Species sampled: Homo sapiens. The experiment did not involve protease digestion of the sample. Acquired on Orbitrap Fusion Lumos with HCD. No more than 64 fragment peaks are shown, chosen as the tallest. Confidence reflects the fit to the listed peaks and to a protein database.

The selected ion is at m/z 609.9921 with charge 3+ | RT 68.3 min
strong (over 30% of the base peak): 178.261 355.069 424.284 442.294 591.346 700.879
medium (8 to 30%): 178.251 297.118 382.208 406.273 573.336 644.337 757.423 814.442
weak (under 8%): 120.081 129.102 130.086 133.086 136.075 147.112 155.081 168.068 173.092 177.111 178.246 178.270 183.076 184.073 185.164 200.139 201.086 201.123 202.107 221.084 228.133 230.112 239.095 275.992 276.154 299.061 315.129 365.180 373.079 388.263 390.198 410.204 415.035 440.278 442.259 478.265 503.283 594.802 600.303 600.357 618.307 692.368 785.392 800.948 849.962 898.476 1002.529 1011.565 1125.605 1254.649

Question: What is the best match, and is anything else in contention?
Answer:
- EANIIVDRWLDINEK: 0.99

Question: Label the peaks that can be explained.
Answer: 700.879 = y11^2, 644.337 = y10^2, 297.118 = b3-H2O, 814.442 = y13^2, 757.423 = y12^2, 129.102 = y1-H2O, 594.802 = y9^2, 173.092 = a2, 503.283 = y4, 183.076 = b2-H2O, 410.204 = b4-H2O, 315.129 = b3, 147.112 = y1, 618.307 = y5, 390.198 = y3, 201.086 = b2, 600.303 = y5-H2O, 849.962 = y14^2, 276.154 = y2, 130.086 = y1-NH3, 692.368 = y11-NH3^2

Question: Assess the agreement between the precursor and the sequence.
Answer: Against the calculated m/z of 609.9915, the error is +1.0 ppm.

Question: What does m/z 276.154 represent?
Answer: The signal at m/z 276.154 is annotated y2: the last 2 residues (EK), charge 1+.